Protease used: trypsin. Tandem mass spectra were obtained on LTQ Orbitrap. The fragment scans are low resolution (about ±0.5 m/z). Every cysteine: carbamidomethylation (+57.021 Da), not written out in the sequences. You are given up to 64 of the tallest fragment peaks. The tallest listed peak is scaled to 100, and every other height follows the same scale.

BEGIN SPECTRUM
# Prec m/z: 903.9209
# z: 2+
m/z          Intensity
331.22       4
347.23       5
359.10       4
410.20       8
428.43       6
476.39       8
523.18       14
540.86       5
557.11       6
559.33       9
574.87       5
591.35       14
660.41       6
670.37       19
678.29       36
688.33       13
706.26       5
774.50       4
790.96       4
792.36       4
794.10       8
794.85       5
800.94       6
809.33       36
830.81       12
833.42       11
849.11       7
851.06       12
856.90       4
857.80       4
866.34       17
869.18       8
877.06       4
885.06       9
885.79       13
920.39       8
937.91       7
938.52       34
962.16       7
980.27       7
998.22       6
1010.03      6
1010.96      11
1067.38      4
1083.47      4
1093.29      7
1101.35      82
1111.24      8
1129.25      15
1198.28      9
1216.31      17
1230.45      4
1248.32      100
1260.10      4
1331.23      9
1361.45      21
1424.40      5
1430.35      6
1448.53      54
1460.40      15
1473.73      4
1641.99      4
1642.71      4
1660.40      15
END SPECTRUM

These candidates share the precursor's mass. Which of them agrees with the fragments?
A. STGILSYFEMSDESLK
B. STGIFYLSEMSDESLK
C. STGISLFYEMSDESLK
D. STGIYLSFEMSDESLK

C

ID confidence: 99%
Peak annotations: 347.23: y3 +SLK, 591.35: y5 +DE, 678.29: y6 +S, 809.33: y7 +M, 938.52: y8 +E, 1101.35: y9 +Y, 1248.32: y10 +F, 1361.45: y11 +L, 1448.53: y12 +S, 359.10: b4, 559.33: b6 +SL, 706.26: b7 +F, 869.18: b8 +Y, 998.22: b9 +E, 1129.25: b10 +M, 1216.31: b11 +S, 1331.23: b12 +D, 1460.40: b13 +E, 1660.40: b15 +SL, 920.39: y8-H2O, 1083.47: y9-H2O, 1230.45: y10-H2O, 688.33: b7-H2O, 980.27: b9-H2O, 1111.24: b10-H2O, 1198.28: b11-H2O, 1642.71: b15-H2O, 331.22: a4